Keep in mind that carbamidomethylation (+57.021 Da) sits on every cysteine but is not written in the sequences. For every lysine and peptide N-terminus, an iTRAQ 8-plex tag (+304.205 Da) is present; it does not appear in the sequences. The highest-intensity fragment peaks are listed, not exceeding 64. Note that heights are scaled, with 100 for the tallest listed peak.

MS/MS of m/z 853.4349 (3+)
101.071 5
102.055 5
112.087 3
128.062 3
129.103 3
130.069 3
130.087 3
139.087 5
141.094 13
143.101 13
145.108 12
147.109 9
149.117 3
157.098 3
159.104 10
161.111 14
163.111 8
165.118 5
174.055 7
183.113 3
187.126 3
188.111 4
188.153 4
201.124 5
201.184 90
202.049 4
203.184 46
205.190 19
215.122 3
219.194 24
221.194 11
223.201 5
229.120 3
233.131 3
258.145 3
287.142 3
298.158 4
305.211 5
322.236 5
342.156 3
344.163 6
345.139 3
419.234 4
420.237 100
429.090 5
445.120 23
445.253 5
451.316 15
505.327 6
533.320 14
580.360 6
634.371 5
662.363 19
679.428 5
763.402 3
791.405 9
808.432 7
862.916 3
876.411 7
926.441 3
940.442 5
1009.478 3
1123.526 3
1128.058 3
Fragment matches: y1 +K (451.316) | y2 +E (580.360) | y3 +V (679.428) | b1 +D (420.237) | b2 +L (533.320) | b3 +E (662.363) | b4 +E (791.405) | b5 +W[+31.9898] (1009.478) | b6 +N (1123.526) | b11++ (876.411) | b12++ +Q (940.442) | a2 (505.327) | a3 (634.371) | a4 (763.402) | int(QSE) (345.139) | imm. Q (101.071) | imm. E (102.055) | imm. R-NH3 (112.087) | whole tag (305.211)
Matches: {"DLEEW[+31.9898]NQRQSEQVEK": "90%"}
Modifications: dioxidation on W5 | Calculated monoisotopic mass: 2557.2870 Da | Bonds covered: 10 of 14 | Neutral mass: 2557.283 Da | Residues the ladder does not order: Q7-E11

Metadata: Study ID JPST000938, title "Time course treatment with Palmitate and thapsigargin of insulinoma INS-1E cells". This one is from Rattus rattus. Sample details: material: INS-1E insulinoma cells; strain: INS-1E. The proteins had been digested by trypsin. The measurements used LTQ Orbitrap Velos as the mass spectrometer and HCD for fragmentation.